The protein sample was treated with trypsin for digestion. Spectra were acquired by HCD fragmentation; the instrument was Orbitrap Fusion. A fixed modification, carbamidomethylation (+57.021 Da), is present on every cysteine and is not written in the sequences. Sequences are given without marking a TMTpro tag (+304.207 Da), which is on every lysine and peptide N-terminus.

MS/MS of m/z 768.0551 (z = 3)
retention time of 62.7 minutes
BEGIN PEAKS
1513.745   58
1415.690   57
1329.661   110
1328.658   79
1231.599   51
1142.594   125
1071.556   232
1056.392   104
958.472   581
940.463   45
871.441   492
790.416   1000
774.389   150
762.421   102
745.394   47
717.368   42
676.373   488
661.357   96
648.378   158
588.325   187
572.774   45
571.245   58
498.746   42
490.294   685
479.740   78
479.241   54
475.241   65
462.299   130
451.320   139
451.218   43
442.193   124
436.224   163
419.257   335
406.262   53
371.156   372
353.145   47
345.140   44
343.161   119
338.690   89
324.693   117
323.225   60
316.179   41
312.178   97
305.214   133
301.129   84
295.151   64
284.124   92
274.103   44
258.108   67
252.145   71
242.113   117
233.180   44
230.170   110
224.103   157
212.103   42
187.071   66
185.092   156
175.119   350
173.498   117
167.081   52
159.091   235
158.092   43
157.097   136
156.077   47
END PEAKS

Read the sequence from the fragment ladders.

The precursor, m/z 768.0551 with charge state 3+, has neutral mass 2301.143 Da.

y ions read from the C-terminal end; the starting point is water plus a proton (19.018):
y1 175.119: +156.101 = R
y2 312.178: +137.059 = H
y3 475.241: +163.063 = Y
y4 588.325: +113.084 = L/I
y5 717.368: +129.043 = E
y6 774.389: +57.021 = G
y7 871.441: +97.052 = P
y8 958.472: +87.031 = S
y9 1071.556: +113.084 = L/I
y10 1142.594: +71.038 = A
y(n) 1328.658: +186.064 = a gap that could be W, or A + D, or E + G
y(n) 1415.690: +87.032 = S
How far from the last y ion to MH+? 886.46 = a gap (residues unknown)

b-ion series, N-terminus onward, starting at 1.007 (a proton):
b1 419.257: +418.250 = N with the terminal +304.21
b2 490.294: +71.037 = A
b3 676.373: +186.079 = W
b4 790.416: +114.043 = N
b(n) 1231.599: +441.183 = a gap (residues unknown)

The complement of y 1415.690 lies 97.05 from b 790.416: P

What the steps support is NAWNPS{186.064}ALSPGELYHR; they leave the rest open. L is written for L/I.

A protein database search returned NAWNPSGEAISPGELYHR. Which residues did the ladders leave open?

- GE: calculated 186.064, observed 186.064
Total: 2301.146 Da calculated, 2301.143 Da from the precursor.

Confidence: very strong, 99%
Assigned peaks: internal PS-CO (157.097), y1-NH3 (158.092), immonium W (159.091), internal PS-H2O (167.081), y1 (175.119), internal PS (185.092), internal GE (187.071), internal NP (212.103), internal PSG-H2O (224.103), internal PSG (242.113), internal GEA (258.108), internal SGE (274.103), internal PGE (284.124), y2-NH3 (295.151), internal WN (301.129), whole tag (305.214), y2 (312.178), internal SGEA (345.140), internal PSGE (371.156), b1 (419.257), y7++ (436.224), internal PSGEA (442.193), a2 (462.299), y3 (475.241), y8++ (479.740), b2 (490.294), y4 (588.325), a3 (648.378), b3 (676.373), y5 (717.368), a4 (762.421), y6 (774.389), b4 (790.416), y7 (871.441), y8-H2O (940.463), y8 (958.472), y9 (1071.556), y10 (1142.594), b9 (1231.599), y12 (1328.658), y12 M+1 (1329.661), y13 (1415.690)